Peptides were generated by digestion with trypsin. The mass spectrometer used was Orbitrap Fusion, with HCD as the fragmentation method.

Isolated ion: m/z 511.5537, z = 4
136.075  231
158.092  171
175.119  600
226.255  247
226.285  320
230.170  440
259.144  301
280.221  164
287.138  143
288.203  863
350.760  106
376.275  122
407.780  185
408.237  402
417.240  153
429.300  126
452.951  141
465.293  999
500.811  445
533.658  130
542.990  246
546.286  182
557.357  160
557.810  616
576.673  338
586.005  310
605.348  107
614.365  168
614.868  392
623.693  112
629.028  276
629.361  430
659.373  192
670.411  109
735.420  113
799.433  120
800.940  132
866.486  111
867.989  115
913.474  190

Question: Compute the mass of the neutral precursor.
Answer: 2042.186 Da, found by subtracting 1.00728 from the m/z and multiplying the difference by 4.

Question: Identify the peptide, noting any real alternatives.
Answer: (tmt)-K(tmt)LNDALDRLEELR
Certainty: 99%

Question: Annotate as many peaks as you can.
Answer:
- y1-NH3+, 158.092
- y1+, 175.119
- intact tag, 230.170
- y2+, 288.203
- b2++, 350.760
- b3++, 407.780
- y6++, 408.237
- y3+, 417.240
- b4++, 465.293
- b5++, 500.811
- b10+++, 542.990
- y4+, 546.286
- b6++, 557.357
- y9++, 557.810
- b11+++, 586.005
- b7++, 614.868
- b12+++, 623.693
- y5+, 659.373
- y7-NH3+, 913.474

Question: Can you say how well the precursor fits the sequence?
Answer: The calculated m/z comes out at 511.5545, for an error of -1.6 ppm.